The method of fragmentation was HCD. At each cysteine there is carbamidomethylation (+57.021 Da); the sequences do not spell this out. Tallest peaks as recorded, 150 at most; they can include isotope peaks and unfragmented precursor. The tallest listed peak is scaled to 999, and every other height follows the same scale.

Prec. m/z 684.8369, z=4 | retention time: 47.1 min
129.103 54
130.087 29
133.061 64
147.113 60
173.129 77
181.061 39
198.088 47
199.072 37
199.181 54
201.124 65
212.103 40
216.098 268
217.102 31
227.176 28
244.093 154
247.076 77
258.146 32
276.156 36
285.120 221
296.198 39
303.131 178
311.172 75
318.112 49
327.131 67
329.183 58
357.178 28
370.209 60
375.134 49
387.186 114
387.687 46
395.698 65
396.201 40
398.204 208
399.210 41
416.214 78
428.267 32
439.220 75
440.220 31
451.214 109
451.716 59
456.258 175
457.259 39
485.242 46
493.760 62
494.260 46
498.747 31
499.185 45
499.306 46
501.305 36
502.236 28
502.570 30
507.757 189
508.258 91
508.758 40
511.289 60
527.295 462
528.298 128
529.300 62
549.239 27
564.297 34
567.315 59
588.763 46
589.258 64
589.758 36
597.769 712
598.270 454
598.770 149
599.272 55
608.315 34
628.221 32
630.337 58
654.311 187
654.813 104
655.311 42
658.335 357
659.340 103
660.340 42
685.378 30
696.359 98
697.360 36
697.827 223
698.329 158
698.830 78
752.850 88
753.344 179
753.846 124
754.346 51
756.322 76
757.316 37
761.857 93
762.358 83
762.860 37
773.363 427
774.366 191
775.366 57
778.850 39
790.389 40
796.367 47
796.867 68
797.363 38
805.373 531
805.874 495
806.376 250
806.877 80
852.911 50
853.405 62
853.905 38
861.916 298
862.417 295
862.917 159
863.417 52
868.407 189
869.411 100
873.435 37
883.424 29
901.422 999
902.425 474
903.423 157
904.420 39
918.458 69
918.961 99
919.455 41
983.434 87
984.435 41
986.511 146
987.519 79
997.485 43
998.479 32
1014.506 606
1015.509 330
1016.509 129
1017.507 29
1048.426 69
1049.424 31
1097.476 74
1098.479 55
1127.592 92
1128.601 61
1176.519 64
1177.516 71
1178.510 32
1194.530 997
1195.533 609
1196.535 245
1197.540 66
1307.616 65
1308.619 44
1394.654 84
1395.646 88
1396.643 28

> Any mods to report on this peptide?
Negative.

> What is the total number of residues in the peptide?
Residue count: 24.

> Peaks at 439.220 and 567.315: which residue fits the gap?
Measured gap 128.095 versus residue mass 128.095: a match to lysine (K).

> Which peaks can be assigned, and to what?
147.11 (y1 +K) | 276.16 (y2 +E) | 439.22 (y3 +Y) | 567.32 (y4 +K) | 696.36 (y5 +E) | 868.41 (y7 +GD) | 983.43 (y8 +D) | 1097.48 (y9 +N) | 549.24 (y9 2+) | 1194.53 (y10 +P) | 597.77 (y10 2+) | 1307.62 (y11 +L) | 654.31 (y11 2+) | 1394.65 (y12 +S) | 697.83 (y12 2+) | 761.86 (y13 2+ +Q) | 805.37 (y14 2+ +S) | 861.92 (y15 2+ +L) | 918.46 (y16 2+ +L) | 456.26 (b4) | 527.30 (b5 +A) | 658.34 (b6 +M) | 773.36 (b7 +D) | 387.19 (b7 2+) | 901.42 (b8 +Q) | 451.21 (b8 2+) | 1014.51 (b9 +L) | 507.76 (b9 2+) | 1127.59 (b10 +L) | 564.30 (b10 2+) | 129.10 (y1-H2O) | 130.09 (y1-NH3) | 258.15 (y2-H2O) | 1176.52 (y10-H2O) | 588.76 (y10-H2O 2+) | 589.26 (y10-NH3 2+) | 752.85 (y13-H2O 2+) | 753.34 (y13-NH3 2+) | 796.37 (y14-H2O 2+) | 796.87 (y14-NH3 2+) | 852.91 (y15-H2O 2+) | 853.41 (y15-NH3 2+) | 997.49 (b9-NH3) | 498.75 (b9-H2O 2+) | 630.34 (a6) | 986.51 (a9) | 173.13 (int(LS-CO)) | 198.09 (int(SQ-H2O)) | 199.18 (int(LL-CO)) | 201.12 (int(LS)) | 212.10 (int(PN)) | 216.10 (int(SQ)) | 227.18 (int(LL)) | 244.09 (int(DQ)) | 247.08 (int(MD)) | 285.12 (int(SQS-H2O)) | 303.13 (int(SQS)) | 311.17 (int(LSQ-H2O)) | 318.11 (int(AMD)) | 327.13 (int(PND)) | 329.18 (int(LSQ)) | 357.18 (int(DQL)) | 375.13 (int(MDQ)) | 416.21 (int(LSQS)) | 628.22 (int(PNDGDE)) | 217.10 (int(SQ) iso1) | 387.69 (b7 2+ iso1) | 440.22 (y3 iso1) | 451.72 (b8 2+ iso1) | 457.26 (b4 iso1) | 508.26 (b9 2+ iso1) | 508.76 (b9 2+ iso2) | 528.30 (b5 iso1) | 529.30 (b5 iso2) | 589.76 (y10-NH3 2+ iso1) | 598.27 (y10 2+ iso1) | 598.77 (y10 2+ iso2) | 599.27 (y10 2+ iso3) | 654.81 (y11 2+ iso1) | 655.31 (y11 2+ iso2) | 659.34 (b6 iso1) | 660.34 (b6 iso2) | 697.36 (y5 iso1) | 698.33 (y12 2+ iso1) | 698.83 (y12 2+ iso2) | 753.85 (y13-NH3 2+ iso1) | 754.35 (y13-NH3 2+ iso2) | 762.36 (y13 2+ iso1) | 762.86 (y13 2+ iso2) | 774.37 (b7 iso1) | 775.37 (b7 iso2) | 797.36 (y14-NH3 2+ iso1) | 805.87 (y14 2+ iso1) | 806.38 (y14 2+ iso2) | 806.88 (y14 2+ iso3) | 853.91 (y15-NH3 2+ iso1) | 862.42 (y15 2+ iso1) | 862.92 (y15 2+ iso2) | 863.42 (y15 2+ iso3) | 869.41 (y7 iso1) | 902.43 (b8 iso1) | 903.42 (b8 iso2) | 904.42 (b8 iso3) | 918.96 (y16 2+ iso1) | 919.46 (y16 2+ iso2) | 984.44 (y8 iso1) | 987.52 (a9 iso1) | 1015.51 (b9 iso1) | 1016.51 (b9 iso2) | 1017.51 (b9 iso3) | 1098.48 (y9 iso1) | 1128.60 (b10 iso1) | 1177.52 (y10-H2O iso1) | 1178.51 (y10-H2O iso2) | 1195.53 (y10 iso1) | 1196.54 (y10 iso2) | 1197.54 (y10 iso3) | 1308.62 (y11 iso1) | 1395.65 (y12 iso1) | 1396.64 (y12 iso2)

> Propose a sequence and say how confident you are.
REGIAMDQLLSQSLPNDGDEKYEK - 99%

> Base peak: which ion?
Peak m/z 901.422 -> b8: the first 8 residues (REGIAMDQ), charge 1+.

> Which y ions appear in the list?
y1, y2, y3, y4, y5, y7, y8, y9, y10, y11, y12, y13, y14, y15 and y16.

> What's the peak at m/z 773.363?
The ion observed at m/z 773.363 is b7. It represents the first 7 residues (REGIAMD), charge 1+.